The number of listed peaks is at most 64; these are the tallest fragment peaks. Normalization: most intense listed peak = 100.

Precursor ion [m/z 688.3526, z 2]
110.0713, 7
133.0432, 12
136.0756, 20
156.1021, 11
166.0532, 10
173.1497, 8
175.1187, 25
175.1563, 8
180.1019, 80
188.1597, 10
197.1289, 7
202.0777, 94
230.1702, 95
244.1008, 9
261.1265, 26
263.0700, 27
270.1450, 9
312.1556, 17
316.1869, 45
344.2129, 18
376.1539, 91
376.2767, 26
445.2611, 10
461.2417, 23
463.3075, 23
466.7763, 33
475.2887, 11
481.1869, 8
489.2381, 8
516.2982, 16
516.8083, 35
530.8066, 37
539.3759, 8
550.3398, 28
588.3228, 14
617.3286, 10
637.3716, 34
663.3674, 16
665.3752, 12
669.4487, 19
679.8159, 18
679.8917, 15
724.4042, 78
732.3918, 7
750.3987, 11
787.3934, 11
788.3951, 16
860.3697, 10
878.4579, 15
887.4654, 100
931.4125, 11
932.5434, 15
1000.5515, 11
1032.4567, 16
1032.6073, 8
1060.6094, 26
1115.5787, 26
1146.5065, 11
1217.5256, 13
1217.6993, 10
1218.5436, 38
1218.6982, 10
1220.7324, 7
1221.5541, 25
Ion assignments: 376.2767 [y1 +K[TMT6plex]] | 463.3075 [y2 +S] | 550.3398 [y3 +S] | 637.3716 [y4 +S] | 724.4042 [y5 +S] | 887.4654 [y6 +Y] | 1000.5515 [y7 +I] | 1115.5787 [y8 +D] | 261.1265 [b2 +LM[Oxidation]] | 376.1539 [b3 +D] | 489.2381 [b4 +I] | 197.1289 [b2-CH4SO] | 312.1556 [b3-CH4SO] | 461.2417 [a4] | 136.0756 [immonium Y] | 230.1702 [cleaved tag]
Likeliest peptide: LM[Oxidation]DIYSSSSK[TMT6plex]
Certainty: 0.99
Other candidates: none in contention
Mass error: +0.2 ppm
Matched intensity: 41%
Bond coverage: 8 of 9
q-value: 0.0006
Source protein: Small ribosomal subunit protein uS10 (rpsJ, A0A0N0ZUR8)
Measured neutral mass: 1374.691 Da

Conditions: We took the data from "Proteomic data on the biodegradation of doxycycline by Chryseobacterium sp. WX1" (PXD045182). Sample from Chryseobacterium sp. P567. Conditions of this sample: strain: WX1; material: cells; time: 24 h; medium: doxycycline degradation medium. The digest was prepared with trypsin. Run on Orbitrap Exploris 480, fragmented with HCD.